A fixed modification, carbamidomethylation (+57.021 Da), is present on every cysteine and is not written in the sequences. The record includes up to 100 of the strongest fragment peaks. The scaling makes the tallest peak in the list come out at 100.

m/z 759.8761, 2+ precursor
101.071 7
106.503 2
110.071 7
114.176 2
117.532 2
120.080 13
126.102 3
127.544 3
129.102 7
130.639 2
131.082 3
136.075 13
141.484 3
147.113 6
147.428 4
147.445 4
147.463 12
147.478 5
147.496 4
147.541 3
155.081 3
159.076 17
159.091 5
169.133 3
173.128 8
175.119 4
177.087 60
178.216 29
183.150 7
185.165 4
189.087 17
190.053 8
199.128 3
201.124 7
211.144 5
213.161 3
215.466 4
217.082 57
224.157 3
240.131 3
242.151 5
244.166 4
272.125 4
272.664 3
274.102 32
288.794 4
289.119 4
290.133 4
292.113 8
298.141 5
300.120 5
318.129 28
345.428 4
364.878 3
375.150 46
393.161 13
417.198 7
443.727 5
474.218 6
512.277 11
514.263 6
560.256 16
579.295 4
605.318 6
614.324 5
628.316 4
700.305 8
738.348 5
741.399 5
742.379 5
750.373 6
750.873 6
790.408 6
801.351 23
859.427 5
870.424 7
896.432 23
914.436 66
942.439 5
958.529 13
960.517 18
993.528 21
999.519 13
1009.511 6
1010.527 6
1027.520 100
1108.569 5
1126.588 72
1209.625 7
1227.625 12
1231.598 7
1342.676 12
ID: SAQFEHTLLVTDTG (confidence 0.99)
Mods: none
Elemental formula: C66H103N17O24
Precursor error: +1.0 ppm
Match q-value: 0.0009
Order not shown by the fragments: S1-A2, Q3-H6, T13-G14
Annotated peaks: 1027.520 = b(9)+, 1126.588 = b(10)+, 914.436 = b(8)+, 177.087 = y(2)+, 217.082 = int TD, 375.150 = y(4)-H2O+, 274.102 = y(3)-H2O+, 318.129 = int TDT, 801.351 = b(7)+, 896.432 = b(8)-H2O+, 189.087 = int TD-CO, 159.076 = b(2)+, 120.080 = imm F, 999.519 = a(9)+, 393.161 = y(4)+, 292.113 = y(3)+, 173.128 = int VT-CO, 700.305 = b(6)+, 417.198 = int VTDT, 110.071 = imm H, 1209.625 = b(11)-H2O+, 201.124 = int VT, 101.071 = imm Q, 1009.511 = b(9)-H2O+, 514.263 = b(9)++, 1010.527 = b(9)-H2O+ iso1, 605.318 = y(6)+, 750.873 = p-H2O++, 474.218 = y(5)-H2O+, 1108.569 = b(10)-H2O+, 300.120 = int TDT-H2O, 614.324 = b(11)++, 185.165 = int LV-CO, 213.161 = int LV, 131.082 = a(2)+

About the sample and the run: The sample: run type: standard; material: synthetic tryptic peptide pool. How were the spectra acquired? On Orbitrap Fusion ETD, using HCD. Sample: chemically synthesised peptides.